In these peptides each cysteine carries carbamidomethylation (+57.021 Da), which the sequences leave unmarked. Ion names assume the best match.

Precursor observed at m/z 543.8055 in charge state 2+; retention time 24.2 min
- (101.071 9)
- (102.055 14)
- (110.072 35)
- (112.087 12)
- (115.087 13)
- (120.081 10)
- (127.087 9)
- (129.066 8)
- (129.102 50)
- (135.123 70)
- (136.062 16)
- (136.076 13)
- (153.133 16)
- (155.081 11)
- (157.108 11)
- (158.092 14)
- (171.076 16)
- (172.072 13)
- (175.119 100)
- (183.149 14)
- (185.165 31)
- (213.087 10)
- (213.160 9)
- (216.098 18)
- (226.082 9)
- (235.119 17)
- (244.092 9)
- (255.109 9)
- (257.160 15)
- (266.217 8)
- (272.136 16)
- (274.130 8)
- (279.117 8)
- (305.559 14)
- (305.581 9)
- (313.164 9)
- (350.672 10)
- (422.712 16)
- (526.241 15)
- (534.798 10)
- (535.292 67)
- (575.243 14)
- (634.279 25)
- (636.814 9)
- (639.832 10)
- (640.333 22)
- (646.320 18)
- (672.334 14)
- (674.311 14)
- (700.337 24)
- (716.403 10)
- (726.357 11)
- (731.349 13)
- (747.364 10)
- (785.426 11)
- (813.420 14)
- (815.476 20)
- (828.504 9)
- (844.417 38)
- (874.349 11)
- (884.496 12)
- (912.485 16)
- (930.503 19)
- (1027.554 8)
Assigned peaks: y1 (175.12); parent-17^2 (535.29); b6 (700.34); y7 (815.48); y8 (930.50); b2 (272.14); b8 (912.49); y2-17 (257.16); y1-17 (158.09); b7 (813.42); immonium R-17 (112.09); a8 (884.50); a7 (785.43); y1-18 (157.11); parent-18^2 (534.80); y6 (716.40); b6^2 (350.67); immonium Q (101.07); b2-17 (255.11)
Suggested sequence: RDVSNQIVR 99%
Formula: C44H79N17O15 | Calculated mass: 1085.5942 Da | Mass error: +2.1 ppm | Bond coverage: 6 of 8 | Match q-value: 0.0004 | Species: Mus musculus | Measured neutral mass: 1085.596 Da | Order taken from the database: S4-Q6

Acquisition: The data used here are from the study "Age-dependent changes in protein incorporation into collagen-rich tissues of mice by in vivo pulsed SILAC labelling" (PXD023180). Material from Mus musculus was analysed. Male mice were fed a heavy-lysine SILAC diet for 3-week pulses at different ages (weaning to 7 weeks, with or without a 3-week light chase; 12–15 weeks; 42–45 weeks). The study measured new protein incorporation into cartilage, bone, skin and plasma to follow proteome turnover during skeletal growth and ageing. Peptides were generated by digestion with trypsin. Precursors were fragmented using HCD.